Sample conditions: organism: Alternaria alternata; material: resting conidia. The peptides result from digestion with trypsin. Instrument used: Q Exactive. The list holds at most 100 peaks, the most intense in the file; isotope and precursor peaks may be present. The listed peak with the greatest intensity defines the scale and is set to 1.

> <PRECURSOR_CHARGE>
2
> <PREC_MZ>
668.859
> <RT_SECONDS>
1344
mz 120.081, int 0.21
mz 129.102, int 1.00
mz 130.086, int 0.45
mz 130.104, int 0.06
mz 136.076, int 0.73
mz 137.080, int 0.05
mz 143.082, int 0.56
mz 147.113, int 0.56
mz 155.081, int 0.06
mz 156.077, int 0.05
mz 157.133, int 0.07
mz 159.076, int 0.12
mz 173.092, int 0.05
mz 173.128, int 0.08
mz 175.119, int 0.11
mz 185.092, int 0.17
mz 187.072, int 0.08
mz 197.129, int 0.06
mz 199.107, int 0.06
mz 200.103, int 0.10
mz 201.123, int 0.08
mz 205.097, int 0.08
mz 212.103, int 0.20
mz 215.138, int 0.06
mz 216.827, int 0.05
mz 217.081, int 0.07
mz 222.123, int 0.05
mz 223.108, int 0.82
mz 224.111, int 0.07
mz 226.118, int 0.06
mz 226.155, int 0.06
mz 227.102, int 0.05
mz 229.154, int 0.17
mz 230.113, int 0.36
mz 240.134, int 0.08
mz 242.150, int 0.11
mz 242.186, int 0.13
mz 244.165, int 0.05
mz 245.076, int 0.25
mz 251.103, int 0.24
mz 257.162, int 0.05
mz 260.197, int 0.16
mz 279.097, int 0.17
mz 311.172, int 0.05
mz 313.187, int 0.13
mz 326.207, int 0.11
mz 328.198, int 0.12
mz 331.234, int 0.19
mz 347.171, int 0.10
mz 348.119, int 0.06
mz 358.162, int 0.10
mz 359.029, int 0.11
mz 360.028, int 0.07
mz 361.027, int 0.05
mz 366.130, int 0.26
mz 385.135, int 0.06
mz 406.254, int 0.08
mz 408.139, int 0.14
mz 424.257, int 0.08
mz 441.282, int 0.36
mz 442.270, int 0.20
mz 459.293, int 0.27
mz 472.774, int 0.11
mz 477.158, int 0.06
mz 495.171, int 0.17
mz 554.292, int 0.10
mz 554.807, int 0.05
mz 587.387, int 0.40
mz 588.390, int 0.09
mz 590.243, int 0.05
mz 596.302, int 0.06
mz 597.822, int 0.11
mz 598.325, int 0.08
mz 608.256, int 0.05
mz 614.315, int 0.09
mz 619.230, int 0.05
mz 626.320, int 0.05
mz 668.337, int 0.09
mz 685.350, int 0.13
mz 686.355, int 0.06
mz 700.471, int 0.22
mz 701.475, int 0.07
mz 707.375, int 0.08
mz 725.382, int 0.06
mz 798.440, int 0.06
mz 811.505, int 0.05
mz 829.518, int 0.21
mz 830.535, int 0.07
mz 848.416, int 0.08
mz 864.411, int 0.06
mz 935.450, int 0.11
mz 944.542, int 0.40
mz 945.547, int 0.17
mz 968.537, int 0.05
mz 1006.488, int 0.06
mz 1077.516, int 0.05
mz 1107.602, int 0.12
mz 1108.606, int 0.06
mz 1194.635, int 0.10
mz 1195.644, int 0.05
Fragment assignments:
147.11  y1
260.20  y2
331.23  y3
459.29  y4
587.39  y5
700.47  y6
829.52  y7
944.54  y8
472.77  y8²⁺
1107.60  y9
1194.64  y10
597.82  y10²⁺
143.08  b2
230.11  b3
1006.49  b9
1077.52  b10
129.10  y1-H2O
130.09  y1-NH3
242.19  y2-H2O
441.28  y4-H2O
442.27  y4-NH3
811.51  y7-H2O
406.25  y7-H2O²⁺
212.10  b3-H2O
619.23  b6-H2O
159.08  int AS
200.10  int QA
217.08  int DE-CO
223.11  int SY-CO
245.08  int DE
251.10  int SY
257.16  int KQ
279.10  int YD
313.19  int QAI
328.20  int KQA
348.12  int SYD-H2O
358.16  int DEI
366.13  int SYD
408.14  int YDE
495.17  int SYDE
136.08  immonium Y
130.10  y1-H2O M+1
137.08  immonium Y M+1
224.11  int SY-CO M+1
588.39  y5 M+1
598.33  y10²⁺ M+1
701.48  y6 M+1
945.55  y8 M+1
1108.61  y9 M+1
1195.64  y10 M+1
Interpretation: AASYDEIKQAIK [0.99]
Mods: none; Theoretical neutral mass: 1335.7034 Da; Bonds covered: 10 of 11; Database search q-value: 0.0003; Neutral mass: 1335.703 Da; Residues whose order the peaks leave open: none